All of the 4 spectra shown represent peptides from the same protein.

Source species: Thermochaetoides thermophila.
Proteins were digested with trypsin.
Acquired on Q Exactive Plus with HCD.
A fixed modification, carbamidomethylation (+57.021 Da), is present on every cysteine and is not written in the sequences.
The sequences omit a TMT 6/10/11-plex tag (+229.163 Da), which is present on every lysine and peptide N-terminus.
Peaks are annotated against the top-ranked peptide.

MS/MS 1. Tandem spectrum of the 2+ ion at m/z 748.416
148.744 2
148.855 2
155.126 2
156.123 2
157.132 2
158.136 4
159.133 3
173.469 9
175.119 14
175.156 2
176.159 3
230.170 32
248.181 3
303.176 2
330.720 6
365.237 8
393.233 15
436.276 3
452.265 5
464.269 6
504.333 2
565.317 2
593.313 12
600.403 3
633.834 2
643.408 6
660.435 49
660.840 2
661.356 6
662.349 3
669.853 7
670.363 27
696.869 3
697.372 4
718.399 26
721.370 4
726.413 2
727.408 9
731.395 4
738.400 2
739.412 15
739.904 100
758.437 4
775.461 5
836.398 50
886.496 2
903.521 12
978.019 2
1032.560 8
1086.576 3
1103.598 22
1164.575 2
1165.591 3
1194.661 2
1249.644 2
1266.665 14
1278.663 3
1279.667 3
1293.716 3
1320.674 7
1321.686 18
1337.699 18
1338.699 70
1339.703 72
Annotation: 175.119 is y1, 230.170 is whole tag, 303.176 is y2, 365.237 is a1, 393.233 is b1, 436.276 is a2, 452.265 is y5^2, 464.269 is b2, 565.317 is a3, 593.313 is b3, 643.408 is y3-NH3, 660.435 is y3, 661.356 is b7^2, 721.370 is b4, 739.412 is precursor-H2O^2, 739.904 is precursor-NH3^2, 758.437 is y4-NH3, 775.461 is y4, 836.398 is b5, 886.496 is y5-NH3, 903.521 is y5, 1032.560 is y6, 1086.576 is y7-NH3, 1103.598 is y7
Suggested sequence: YAEQDKQR, high, 99%

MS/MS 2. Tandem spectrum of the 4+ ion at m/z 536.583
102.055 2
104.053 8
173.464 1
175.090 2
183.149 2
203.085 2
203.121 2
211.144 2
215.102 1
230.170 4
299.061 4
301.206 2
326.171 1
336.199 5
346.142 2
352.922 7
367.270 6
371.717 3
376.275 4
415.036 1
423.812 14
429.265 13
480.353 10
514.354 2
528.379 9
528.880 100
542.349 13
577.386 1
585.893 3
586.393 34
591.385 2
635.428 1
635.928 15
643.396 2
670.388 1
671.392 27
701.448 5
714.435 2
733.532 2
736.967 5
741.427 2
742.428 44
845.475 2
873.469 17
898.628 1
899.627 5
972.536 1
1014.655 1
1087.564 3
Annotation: 102.055 is immonium E, 104.053 is immonium M, 175.090 is internal-AM-CO, 183.149 is internal-PL-CO, 203.085 is internal-AM, 211.144 is internal-PL, 215.102 is internal-VD, 230.170 is whole tag, 301.206 is b1, 326.171 is internal-DPL, 346.142 is internal-MVD, 352.922 is y5^3, 367.270 is y2^2, 376.275 is y1, 423.812 is y3^2, 429.265 is b2, 480.353 is y4^2, 514.354 is a3, 528.880 is y5^2, 542.349 is b3, 577.386 is y6-H2O^2, 586.393 is y6^2, 635.928 is y7^2, 643.396 is a4, 671.392 is b4, 701.448 is y8^2, 714.435 is a5, 733.532 is y2, 736.967 is y9^2, 742.428 is b5, 845.475 is a6, 873.469 is b6, 972.536 is b7, 1087.564 is b8
Suggested sequence: AQLEAMVDPLIKK, high, 99%

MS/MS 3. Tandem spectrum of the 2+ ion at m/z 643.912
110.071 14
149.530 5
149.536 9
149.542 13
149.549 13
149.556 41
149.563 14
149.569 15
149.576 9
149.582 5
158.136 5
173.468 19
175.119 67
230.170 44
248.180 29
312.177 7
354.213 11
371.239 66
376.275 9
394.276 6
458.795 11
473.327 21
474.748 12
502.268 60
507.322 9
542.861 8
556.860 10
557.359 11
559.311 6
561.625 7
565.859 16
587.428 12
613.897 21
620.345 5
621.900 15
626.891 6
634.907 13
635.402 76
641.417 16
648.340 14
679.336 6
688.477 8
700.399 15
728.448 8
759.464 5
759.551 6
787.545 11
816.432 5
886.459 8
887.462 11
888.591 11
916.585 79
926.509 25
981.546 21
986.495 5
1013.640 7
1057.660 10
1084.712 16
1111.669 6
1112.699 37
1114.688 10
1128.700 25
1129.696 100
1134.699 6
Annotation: 175.119 is y1, 230.170 is whole tag, 354.213 is y3-NH3, 371.239 is y3, 458.795 is b4^2, 507.322 is b5^2, 556.860 is b6^2, 557.359 is b6^2 iso1, 587.428 is b1, 634.907 is precursor-H2O^2, 635.402 is precursor-NH3^2, 688.477 is b2, 700.399 is y6, 759.551 is a3, 787.545 is b3, 888.591 is a4, 916.585 is b4, 1013.640 is b5, 1084.712 is a6, 1112.699 is b6
Suggested sequence: KTVEPVR, fairly high, 95%

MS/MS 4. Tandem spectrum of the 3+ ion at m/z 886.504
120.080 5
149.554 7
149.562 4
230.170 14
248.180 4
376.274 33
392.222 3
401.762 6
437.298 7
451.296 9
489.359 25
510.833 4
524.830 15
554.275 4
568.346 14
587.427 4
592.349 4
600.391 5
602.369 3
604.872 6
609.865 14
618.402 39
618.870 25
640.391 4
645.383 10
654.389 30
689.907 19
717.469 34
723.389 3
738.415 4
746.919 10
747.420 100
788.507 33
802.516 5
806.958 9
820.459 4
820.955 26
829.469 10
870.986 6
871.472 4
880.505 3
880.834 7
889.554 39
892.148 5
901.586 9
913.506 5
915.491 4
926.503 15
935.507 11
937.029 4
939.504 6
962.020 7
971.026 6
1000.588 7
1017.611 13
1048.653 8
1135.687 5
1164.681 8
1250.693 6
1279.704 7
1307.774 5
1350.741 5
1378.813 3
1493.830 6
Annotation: 120.080 is immonium F, 230.170 is whole tag, 376.274 is y1, 401.762 is b3^2, 451.296 is b4^2, 489.359 is y2, 524.830 is b5^2, 568.346 is b6^2, 587.427 is b1, 600.391 is y3-H2O, 609.865 is b7-H2O^2, 618.402 is y3, 618.870 is b7^2, 645.383 is b8-H2O^2, 654.389 is b8^2, 689.907 is b9^2, 717.469 is y4, 738.415 is b10-H2O^2, 747.420 is b10^2, 788.507 is y5, 802.516 is b3, 820.955 is b11^2, 880.505 is precursor-H2O^3, 880.834 is precursor-NH3^3, 889.554 is y6, 901.586 is b4, 926.503 is b13-H2O^2, 935.507 is b13^2, 962.020 is b14-H2O^2, 971.026 is b14^2, 1000.588 is y7-NH3, 1017.611 is y7, 1048.653 is b5, 1135.687 is b6, 1164.681 is y8, 1279.704 is y9, 1307.774 is b8, 1350.741 is y10, 1378.813 is b9, 1493.830 is b10
Suggested sequence: KSQVFSTAADFQTAVEIK, high, 99%

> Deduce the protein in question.
Iron-sulfur cluster biogenesis chaperone, mitochondrial (CTHT_0033740, G0S5V3, Chaetomium thermophilum).

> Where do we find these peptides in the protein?
AQLEAMVDPLIKK (337-349), KTVEPVR (349-355), KSQVFSTAADFQTAVEIK (456-473), YAEQDKQR (556-563).

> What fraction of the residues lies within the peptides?
45 of 663 residues; coverage 7%.